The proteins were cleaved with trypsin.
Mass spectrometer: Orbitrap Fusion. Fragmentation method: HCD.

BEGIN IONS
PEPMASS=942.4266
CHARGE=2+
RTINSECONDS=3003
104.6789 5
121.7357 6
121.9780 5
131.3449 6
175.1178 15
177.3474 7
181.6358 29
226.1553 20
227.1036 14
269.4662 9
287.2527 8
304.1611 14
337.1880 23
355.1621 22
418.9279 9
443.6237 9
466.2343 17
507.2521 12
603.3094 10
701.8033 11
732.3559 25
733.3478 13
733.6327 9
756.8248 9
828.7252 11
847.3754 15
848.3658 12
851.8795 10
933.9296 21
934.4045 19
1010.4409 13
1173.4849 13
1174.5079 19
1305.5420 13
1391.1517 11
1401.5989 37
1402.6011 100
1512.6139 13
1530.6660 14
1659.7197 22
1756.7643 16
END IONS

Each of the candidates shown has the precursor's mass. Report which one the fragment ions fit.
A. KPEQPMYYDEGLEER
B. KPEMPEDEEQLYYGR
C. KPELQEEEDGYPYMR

Option: A; peptide: KPEQPMYYDEGLEER. Matching the b and y ions to the spectrum gives 9 for A, 2 for B and 2 for C.

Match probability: 99%
Explained peaks:
m/z 175.1178: y1
m/z 226.1553: b2
m/z 304.1611: y2
m/z 337.1880: b3-H2O
m/z 355.1621: PEQ internal
m/z 466.2343: b4-NH3
m/z 603.3094: y5
m/z 732.3559: y6
m/z 756.8248: y12-NH3^2+
m/z 847.3754: y7
m/z 1010.4409: y8
m/z 1173.4849: y9
m/z 1401.5989: y11
m/z 1512.6139: y12-NH3